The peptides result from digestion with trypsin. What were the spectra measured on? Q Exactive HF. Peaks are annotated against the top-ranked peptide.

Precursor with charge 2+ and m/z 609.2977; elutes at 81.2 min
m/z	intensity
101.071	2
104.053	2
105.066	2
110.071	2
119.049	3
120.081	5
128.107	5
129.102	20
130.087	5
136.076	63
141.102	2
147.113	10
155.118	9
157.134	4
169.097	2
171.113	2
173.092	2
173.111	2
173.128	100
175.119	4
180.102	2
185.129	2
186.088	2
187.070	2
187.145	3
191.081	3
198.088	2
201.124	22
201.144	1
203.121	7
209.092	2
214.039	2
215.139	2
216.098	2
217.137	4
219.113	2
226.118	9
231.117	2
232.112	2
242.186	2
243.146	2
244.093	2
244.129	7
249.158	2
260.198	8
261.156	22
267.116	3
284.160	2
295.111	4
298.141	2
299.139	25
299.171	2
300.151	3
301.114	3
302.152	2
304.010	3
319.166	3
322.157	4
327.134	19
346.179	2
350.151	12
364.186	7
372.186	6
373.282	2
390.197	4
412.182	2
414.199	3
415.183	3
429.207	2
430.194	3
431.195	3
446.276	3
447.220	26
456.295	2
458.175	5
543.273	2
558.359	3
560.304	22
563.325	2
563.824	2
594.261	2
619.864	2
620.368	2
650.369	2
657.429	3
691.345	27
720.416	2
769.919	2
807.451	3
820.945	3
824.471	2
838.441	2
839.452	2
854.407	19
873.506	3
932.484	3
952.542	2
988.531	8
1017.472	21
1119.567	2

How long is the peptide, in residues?
10 residues long.

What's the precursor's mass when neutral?
1216.581 Da, calculated as (m/z − 1.00728) × 2.

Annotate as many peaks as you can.
m/z 104.053: Imm-M
m/z 129.102: y1-H2O
m/z 130.087: y1-NH3
m/z 136.076: Imm-Y
m/z 147.113: y1
m/z 171.113: internal LG
m/z 173.128: a2
m/z 187.070: internal GE
m/z 201.124: b2
m/z 216.098: internal EN-CO
m/z 243.146: y2-H2O
m/z 244.093: internal EN
m/z 244.129: y2-NH3
m/z 261.156: y2
m/z 267.116: internal YM-CO
m/z 295.111: internal YM
m/z 299.139: internal YY-CO
m/z 301.114: internal GEN
m/z 302.152: internal MLG
m/z 327.134: internal YY
m/z 346.179: y6++
m/z 364.186: b3
m/z 372.186: y3-H2O
m/z 390.197: y3
m/z 414.199: internal LGEN
m/z 429.207: y4-H2O
m/z 430.194: y4-NH3
m/z 431.195: internal MLGE
m/z 447.220: y4
m/z 458.175: internal YYM
m/z 543.273: y5-NH3
m/z 560.304: y5
m/z 691.345: y6
m/z 854.407: y7
m/z 1017.472: y8

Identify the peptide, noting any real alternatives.
SIYYMLGENK
Chance of being right: 0.99
Further peaks fit a co-eluting peptide: VMDSEVGQILK, 2+, precursor 609.83. Ions: b2 231.117, y2 260.198, y3 373.282, y5 558.359, y6 657.429, y8 873.506, y9 988.531, y10 1119.567